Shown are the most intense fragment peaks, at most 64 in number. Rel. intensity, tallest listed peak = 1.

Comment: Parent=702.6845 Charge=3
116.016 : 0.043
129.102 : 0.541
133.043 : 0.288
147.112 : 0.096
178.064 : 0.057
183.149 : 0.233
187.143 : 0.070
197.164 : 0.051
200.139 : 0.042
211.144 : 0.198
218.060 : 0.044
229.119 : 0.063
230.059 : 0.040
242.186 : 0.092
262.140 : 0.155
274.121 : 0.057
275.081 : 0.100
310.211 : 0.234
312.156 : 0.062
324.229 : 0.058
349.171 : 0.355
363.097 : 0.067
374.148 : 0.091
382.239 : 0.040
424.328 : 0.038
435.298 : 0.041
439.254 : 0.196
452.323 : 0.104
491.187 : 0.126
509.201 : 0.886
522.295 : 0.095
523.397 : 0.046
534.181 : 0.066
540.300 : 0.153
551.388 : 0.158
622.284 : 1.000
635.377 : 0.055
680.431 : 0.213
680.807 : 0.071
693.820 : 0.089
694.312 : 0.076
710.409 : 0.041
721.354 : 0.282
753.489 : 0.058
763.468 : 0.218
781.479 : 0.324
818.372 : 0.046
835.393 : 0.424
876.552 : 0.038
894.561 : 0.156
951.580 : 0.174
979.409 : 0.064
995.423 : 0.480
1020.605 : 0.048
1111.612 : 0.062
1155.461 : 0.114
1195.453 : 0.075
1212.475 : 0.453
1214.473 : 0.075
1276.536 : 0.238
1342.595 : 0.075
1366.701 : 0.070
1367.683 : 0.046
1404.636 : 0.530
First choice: KLPIVETLGC[Carbamidomethyl]C[Carbamidomethyl]NVIC[Carbamidomethyl]SDK
Reliability: 99%
Not ruled out: -
Mods: carbamidomethylation on C10, carbamidomethylation on C11 and carbamidomethylation on C15
Molecular formula: C88H152N24O29S3
Calculated monoisotopic mass: 2105.0319 Da
Precursor error: -0.1 ppm
Explained intensity: 82%
Backbone bonds with an ion: 15 of 17
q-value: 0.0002
Precursor neutral mass: 2105.032 Da
Order taken from the database: K1-L2, P3-I4
Marked peaks:
| m/z | ion |
|---|---|
| 147.112 | y1 |
| 262.140 | y2 |
| 349.171 | y3 |
| 509.201 | y4 |
| 622.284 | y5 |
| 721.354 | y6 |
| 835.393 | y7 |
| 995.423 | y8 |
| 1155.461 | y9 |
| 1212.475 | y10 |
| 242.186 | b2 |
| 452.323 | b4 |
| 551.388 | b5 |
| 680.431 | b6 |
| 781.479 | b7 |
| 894.561 | b8 |
| 951.580 | b9 |
| 1111.612 | b10 |
| 129.102 | y1-H2O |
| 491.187 | y4-H2O |
| 818.372 | y7-NH3 |
| 1195.453 | y10-NH3 |
| 435.298 | b4-NH3 |
| 763.468 | b7-H2O |
| 382.239 | b7-H2O(2+) |
| 876.552 | b8-H2O |
| 1367.683 | b12-H2O |
| 424.328 | a4 |
| 523.397 | a5 |
| 753.489 | a7 |
| 183.149 | internal LP-CO |
| 211.144 | internal LP |
| 218.060 | internal GC[Carbamidomethyl] |
| 229.119 | internal VE |
| 274.121 | internal IC[Carbamidomethyl] |
| 275.081 | internal C[Carbamidomethyl]N |
| 310.211 | internal PIV |
| 324.229 | internal LPI |
| 363.097 | internal C[Carbamidomethyl]SD |
| 374.148 | internal C[Carbamidomethyl]NV |
| 439.254 | internal PIVE |
| 534.181 | internal C[Carbamidomethyl]C[Carbamidomethyl]NV |
| 540.300 | internal PIVET |
| 133.043 | imm(C(cam)) |

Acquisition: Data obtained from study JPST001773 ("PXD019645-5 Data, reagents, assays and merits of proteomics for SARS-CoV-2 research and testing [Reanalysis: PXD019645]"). The sample was digested using trypsin. Instrument for these spectra: Orbitrap Fusion Lumos.